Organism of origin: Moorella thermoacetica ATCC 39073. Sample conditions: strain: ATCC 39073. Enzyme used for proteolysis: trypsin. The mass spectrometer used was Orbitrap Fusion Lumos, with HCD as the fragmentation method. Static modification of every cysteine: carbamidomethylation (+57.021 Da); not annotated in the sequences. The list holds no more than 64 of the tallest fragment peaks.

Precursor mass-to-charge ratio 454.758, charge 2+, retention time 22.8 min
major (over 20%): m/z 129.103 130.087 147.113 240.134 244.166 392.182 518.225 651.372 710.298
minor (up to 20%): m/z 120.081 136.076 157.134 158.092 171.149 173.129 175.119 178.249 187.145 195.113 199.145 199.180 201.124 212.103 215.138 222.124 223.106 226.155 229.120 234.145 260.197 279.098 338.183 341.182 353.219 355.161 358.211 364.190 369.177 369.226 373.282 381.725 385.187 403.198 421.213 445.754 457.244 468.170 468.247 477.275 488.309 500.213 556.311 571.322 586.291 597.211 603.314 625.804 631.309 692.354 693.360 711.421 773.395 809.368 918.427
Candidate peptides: {"EKYDLIK": "confident, 99%"}
PTMs: none
Molecular formula: C42H69N9O13
Neutral mass: 907.501 Da
Explained peaks: 129.103 is y1-H2O; 147.113 is y1; 130.087 is y1-NH3; 651.372 is y5; 392.182 is int(YDL); 240.134 is b2-H2O; 518.225 is b4-H2O; 260.197 is y2; 631.309 is b5-H2O; 445.754 is precursor-H2O(2+); 488.309 is y4; 136.076 is imm. Y; 373.282 is y3; 403.198 is b3-H2O; 421.213 is b3; 381.725 is y6-NH3(2+)